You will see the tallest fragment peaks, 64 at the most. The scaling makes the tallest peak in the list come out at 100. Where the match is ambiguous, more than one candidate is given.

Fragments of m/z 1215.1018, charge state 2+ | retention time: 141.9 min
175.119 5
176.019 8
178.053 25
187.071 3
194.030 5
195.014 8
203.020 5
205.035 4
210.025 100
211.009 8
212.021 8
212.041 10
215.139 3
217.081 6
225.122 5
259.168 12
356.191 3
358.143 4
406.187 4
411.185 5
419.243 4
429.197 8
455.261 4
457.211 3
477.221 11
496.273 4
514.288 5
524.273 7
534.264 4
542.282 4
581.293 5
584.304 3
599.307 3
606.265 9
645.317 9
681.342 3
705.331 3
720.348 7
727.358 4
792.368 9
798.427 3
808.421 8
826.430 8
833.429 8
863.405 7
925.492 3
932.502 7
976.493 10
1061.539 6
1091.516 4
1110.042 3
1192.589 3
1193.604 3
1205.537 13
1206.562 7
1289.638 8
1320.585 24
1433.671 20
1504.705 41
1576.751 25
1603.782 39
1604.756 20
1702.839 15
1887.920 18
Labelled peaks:
m/z 1504.71: y14
m/z 1603.78: y15
m/z 1320.59: y12
m/z 1433.67: y13
m/z 1887.92: y18
m/z 1702.84: y16
m/z 477.22: y4
m/z 976.49: y9
m/z 606.27: y5
m/z 792.37: y7
m/z 826.43: b8
m/z 429.20: b4
m/z 808.42: b8-H2O
m/z 524.27: b5-H2O
m/z 863.41: y8
m/z 514.29: a5
m/z 225.12: b2-H2O
m/z 411.19: b4-H2O
m/z 175.12: y1
m/z 581.29: b6-H2O
m/z 727.36: b7
m/z 542.28: b5
m/z 406.19: y3
m/z 1091.52: y10
m/z 705.33: y6
m/z 187.07: int. EG
m/z 599.31: b6
m/z 356.19: int. GIGQ
m/z 925.49: b9
m/z 215.14: a2
First choice: EIEGIGQVVALDNDLASVEACQR
Match probability: 99%
PTMs: none
Chemical formula: C101H169N29O38S
Monoisotopic mass: 2428.1904 Da
Precursor mass error: -0.6 ppm
Bonds covered: 17 of 22
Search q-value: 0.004
Order not shown by the fragments: E1-G4, D12-N13, C21-Q22

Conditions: Proteins were cut into peptides with trypsin. Recorded on Q Exactive.